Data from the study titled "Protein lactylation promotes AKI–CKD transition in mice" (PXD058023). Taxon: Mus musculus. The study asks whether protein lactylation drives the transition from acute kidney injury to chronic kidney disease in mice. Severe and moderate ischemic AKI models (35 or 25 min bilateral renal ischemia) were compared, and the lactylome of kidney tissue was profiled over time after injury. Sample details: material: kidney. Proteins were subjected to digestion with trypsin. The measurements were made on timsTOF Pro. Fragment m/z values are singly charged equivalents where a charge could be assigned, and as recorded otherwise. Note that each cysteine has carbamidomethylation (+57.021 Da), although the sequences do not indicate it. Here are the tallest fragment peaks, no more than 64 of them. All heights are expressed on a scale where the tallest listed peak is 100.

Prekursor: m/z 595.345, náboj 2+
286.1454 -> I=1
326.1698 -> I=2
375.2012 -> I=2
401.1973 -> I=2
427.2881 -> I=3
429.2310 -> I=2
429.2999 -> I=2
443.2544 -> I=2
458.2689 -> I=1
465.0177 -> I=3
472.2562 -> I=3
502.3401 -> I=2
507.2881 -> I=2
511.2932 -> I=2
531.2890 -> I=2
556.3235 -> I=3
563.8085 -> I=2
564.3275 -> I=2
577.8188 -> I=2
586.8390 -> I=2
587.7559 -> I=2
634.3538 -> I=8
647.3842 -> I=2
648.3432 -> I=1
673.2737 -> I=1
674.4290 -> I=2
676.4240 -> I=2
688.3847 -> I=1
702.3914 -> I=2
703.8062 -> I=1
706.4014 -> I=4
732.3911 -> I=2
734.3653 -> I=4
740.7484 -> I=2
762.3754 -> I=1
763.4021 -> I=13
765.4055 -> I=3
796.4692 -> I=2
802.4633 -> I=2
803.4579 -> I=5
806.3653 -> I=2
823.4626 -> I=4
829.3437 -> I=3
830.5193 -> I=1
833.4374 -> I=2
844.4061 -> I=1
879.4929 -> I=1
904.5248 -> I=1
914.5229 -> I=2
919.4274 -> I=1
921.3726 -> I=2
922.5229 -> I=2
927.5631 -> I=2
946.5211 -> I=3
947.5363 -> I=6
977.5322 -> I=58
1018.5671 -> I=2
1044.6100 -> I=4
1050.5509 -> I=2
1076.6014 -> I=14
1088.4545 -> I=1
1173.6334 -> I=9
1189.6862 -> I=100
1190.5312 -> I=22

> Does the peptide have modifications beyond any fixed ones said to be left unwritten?
Yes, record hydroxyisobutyrylation on K3.

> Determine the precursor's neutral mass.
With 1.00728 as the proton mass, (m/z − 1.00728) × 2 = 1188.675 Da.

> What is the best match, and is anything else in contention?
{"LVK[hydroxyisobutyryl]EYNIPK": "90%"}

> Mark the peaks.
b3 at 427.29, b4 at 556.32, precursor-NH3 2+ at 586.84, y5 at 634.35, y6 at 763.40, b6 at 833.44, b7 at 946.52, y7 at 977.53, y8 at 1076.60, precursor at 1189.69

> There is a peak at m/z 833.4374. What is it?
At m/z 833.4374: b6, corresponding to the first 6 residues (LVKEYN), charge 1+.

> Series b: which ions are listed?
b3, b4, b6 and b7.

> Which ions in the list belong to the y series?
y5, y6, y7 and y8.

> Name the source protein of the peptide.
RIKEN cDNA 5430402E10 gene (5430402E10Rik, Q9D3N5), residues 151 to 159; it is shared, with other genes numbering 1.